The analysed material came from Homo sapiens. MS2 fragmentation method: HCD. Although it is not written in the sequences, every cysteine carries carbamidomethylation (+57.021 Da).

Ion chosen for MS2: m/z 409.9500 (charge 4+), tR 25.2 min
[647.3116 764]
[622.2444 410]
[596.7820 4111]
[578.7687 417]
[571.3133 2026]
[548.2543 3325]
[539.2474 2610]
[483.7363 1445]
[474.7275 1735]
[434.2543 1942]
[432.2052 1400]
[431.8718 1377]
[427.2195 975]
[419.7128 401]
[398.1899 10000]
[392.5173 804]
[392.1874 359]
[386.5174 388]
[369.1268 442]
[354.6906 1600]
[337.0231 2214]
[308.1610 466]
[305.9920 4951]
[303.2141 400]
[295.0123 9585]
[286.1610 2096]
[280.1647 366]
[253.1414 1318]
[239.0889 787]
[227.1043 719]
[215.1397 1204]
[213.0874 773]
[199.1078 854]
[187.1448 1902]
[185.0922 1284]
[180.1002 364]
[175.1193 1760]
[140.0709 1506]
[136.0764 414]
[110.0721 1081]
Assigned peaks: imm H at 110.07, y1 at 175.12, int TL-CO at 187.14, int TP at 199.11, b2-H2O at 213.09, int TL at 215.14, int PE at 227.10, y4 2+ at 286.16, y2 at 303.21, y5 2+ at 354.69, y9 3+ at 398.19, b4-H2O at 427.22, y10 3+ at 431.87, y10 3+ isotope at 432.21, y3 at 434.25, y7-H2O 2+ at 474.73, y7 2+ at 483.74, y8-H2O 2+ at 539.25, y8 2+ at 548.25, y4 at 571.31, y9 2+ at 596.78, int PEEEH at 622.24, y10 2+ at 647.31
Proposed peptides:
* ETLTPEEEHHMKR | 0.99
Mods: none; Molecular formula: C68H109N21O24S; Error: +2.1 ppm; Backbone bonds with an ion: 9 of 12; From protein: Rho guanine nucleotide exchange factor 38 (ARHGEF38, Q9NXL2); Organism: Homo sapiens; Neutral mass: 1635.771 Da; Order taken from the database: E1-L3